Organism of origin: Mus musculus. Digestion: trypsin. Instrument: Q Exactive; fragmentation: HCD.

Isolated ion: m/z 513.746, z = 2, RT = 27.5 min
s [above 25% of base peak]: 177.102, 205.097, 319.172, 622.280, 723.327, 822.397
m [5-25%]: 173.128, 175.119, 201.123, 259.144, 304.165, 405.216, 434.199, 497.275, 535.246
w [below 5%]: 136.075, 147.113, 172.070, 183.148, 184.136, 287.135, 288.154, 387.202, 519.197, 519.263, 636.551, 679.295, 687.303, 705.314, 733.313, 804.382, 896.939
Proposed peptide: GFVTSTDGSR
P(correct): 99%
Mods: none
Formula: C42H67N13O17
Calculated mass: 1025.4778 Da
Matched intensity: 88%
Measured neutral mass: 1025.477 Da
Residues the ladder does not order: G1-F2, G8-S9
Explained peaks:
* 175.119 = y1
* 319.172 = y3
* 434.199 = y4
* 535.246 = y5
* 622.280 = y6
* 723.327 = y7
* 822.397 = y8
* 205.097 = b2
* 304.165 = b3
* 405.216 = b4
* 705.314 = y7-18
* 804.382 = y8-18
* 387.202 = b4-18
* 177.102 = a2
* 173.128 = internal-VT-28
* 201.123 = internal-VT
* 288.154 = internal-VTS